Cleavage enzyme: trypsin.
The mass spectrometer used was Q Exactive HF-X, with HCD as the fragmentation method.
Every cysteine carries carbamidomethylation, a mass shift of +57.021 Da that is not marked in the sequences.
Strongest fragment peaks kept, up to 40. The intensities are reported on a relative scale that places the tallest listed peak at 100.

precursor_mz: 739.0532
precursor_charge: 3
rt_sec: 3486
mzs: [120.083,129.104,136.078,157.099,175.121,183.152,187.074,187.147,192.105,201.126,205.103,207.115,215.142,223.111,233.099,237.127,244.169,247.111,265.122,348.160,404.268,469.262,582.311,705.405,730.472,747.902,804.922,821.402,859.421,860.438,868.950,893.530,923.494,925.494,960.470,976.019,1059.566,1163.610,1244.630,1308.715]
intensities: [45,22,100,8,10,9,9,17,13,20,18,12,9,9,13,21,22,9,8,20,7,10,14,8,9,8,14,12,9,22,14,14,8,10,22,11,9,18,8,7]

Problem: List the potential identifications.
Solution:
  YTTIQNWSDNVYNLVTKR (high)

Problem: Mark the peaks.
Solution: 175.121 = y1, 404.268 = y3, 730.472 = y6, 893.530 = y7, 1308.715 = y11, 747.902 = y12++, 804.922 = y13++, 868.950 = y14++, 925.494 = y15++, 976.019 = y16++, 265.122 = b2, 860.438 = y14-NH3++, 247.111 = b2-H2O, 348.160 = b3-H2O, 237.127 = a2, 187.147 = int TI-CO, 201.126 = int VT, 215.142 = int TI, 136.078 = imm Y

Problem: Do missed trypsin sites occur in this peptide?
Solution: Yes: after K17 (1 in all).

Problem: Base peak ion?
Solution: m/z 136.078 = imm Y; the immonium ion of tyrosine.